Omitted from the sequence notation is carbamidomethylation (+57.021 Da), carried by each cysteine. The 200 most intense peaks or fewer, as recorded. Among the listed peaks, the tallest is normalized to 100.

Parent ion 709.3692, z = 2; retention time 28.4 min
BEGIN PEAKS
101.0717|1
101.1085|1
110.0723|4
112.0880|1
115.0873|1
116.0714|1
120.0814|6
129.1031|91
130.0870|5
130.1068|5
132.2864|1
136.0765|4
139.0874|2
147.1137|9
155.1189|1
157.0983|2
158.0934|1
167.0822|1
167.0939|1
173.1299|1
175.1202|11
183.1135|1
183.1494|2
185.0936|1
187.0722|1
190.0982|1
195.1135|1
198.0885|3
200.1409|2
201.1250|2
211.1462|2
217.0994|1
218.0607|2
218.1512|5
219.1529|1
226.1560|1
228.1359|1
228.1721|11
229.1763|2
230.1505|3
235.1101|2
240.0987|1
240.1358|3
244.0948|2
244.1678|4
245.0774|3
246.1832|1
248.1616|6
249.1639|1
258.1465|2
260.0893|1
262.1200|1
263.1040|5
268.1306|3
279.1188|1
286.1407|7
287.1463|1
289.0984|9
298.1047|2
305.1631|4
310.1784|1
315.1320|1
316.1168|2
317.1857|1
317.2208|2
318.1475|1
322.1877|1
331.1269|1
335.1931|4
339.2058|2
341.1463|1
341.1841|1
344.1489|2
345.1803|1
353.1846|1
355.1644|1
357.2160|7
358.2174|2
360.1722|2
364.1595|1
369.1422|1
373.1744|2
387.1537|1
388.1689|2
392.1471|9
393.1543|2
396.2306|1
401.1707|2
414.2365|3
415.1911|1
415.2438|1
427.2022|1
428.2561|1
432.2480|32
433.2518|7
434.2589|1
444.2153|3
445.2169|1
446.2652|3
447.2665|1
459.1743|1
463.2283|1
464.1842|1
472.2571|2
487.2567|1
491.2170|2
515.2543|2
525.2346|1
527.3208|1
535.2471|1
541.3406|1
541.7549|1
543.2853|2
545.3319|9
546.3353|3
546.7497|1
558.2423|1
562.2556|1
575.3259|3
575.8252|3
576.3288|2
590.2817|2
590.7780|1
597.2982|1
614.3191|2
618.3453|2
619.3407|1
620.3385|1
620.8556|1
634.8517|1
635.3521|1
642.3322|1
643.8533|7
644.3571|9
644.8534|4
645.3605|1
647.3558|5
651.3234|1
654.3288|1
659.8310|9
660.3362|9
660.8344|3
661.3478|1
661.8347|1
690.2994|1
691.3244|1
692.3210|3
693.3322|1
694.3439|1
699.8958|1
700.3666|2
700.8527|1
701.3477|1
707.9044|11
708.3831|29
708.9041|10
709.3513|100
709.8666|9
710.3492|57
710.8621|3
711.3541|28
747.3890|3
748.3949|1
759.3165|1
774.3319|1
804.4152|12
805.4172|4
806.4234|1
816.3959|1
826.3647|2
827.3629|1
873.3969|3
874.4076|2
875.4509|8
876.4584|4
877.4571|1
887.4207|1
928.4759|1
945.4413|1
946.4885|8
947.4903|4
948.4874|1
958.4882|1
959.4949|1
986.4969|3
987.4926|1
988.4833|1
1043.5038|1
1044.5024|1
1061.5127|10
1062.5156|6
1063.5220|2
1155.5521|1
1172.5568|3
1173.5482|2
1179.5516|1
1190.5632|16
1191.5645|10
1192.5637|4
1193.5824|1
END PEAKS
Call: VKEDAAGSDLPSTK
Certainty: 99%
Not ruled out: none
Elemental formula: C59H100N16O24; Precursor error: +10.0 ppm; Explained intensity: 43%; Bonds covered: 12 of 13; Source protein: ATP-dependent RNA helicase MSS116, mitochondrial (MSS116, Q5APM7); Location: 57-70; Stretches of unproven order: S8-D9
Labelled peaks: 129.1031 y1-H2O; 432.2480 y4; 1190.5632 y12; 804.4152 y8; 228.1721 b2; 1191.5645 y12 13C; 1061.5127 y11; 659.8310 y13++; 147.1137 y1; 545.3319 y5; 660.3362 y13++ 13C; 875.4509 y9; 946.4885 y10; 433.2518 y4 13C; 286.1407 int. PST; 357.2160 b3; 248.1616 y2; 1062.5156 y11 13C; 130.1068 y1-H2O 13C; 130.0870 y1-NH3; 805.4172 y8 13C; 335.1931 y3; 876.4584 y9 13C; 1192.5637 y12 13C2; 947.4903 y10 13C; 268.1306 int. PST-H2O; 414.2365 y4-H2O; 873.3969 b9; 660.8344 y13++ 13C2; 230.1505 y2-H2O; 747.3890 y7; 546.3353 y5 13C; 1172.5568 y12-H2O; 358.2174 b3 13C; 700.3666 precursor-H2O++; 211.1462 b2-NH3; 373.1744 int. KED; 298.1047 int. EDA-H2O; 339.2058 b3-H2O; 1063.5220 y11 13C2; 543.2853 b5; 614.3191 b6; 874.4076 b9 13C; 229.1763 b2 13C; 316.1168 int. EDA; 387.1537 int. EDAA; 877.4571 y9 13C2; 1044.5024 y11-H2O 13C; 806.4234 y8 13C2; 651.3234 y13-NH3++; 1043.5038 y11-H2O; 748.3949 y7 13C; 527.3208 y5-H2O; 101.1085 Imm-K; 700.8527 precursor-NH3++; 317.1857 y3-H2O; 260.0893 int. GSD; 434.2589 y4 13C2; 928.4759 y10-H2O; 249.1639 y2 13C; 287.1463 int. PST 13C; 948.4874 y10 13C2; 355.1644 int. KED-H2O; 415.2438 y4-H2O 13C; 331.1269 int. AGSD; 597.2982 b6-NH3; 315.1320 int. DAAG

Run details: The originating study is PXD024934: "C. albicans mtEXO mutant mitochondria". This one is from Candida albicans. Sample conditions: material: isolated mitochondria; extract: FASP trypsin digest. Protease for the digest: trypsin. For these measurements the instrument was LTQ Orbitrap Elite and fragmentation was done by HCD.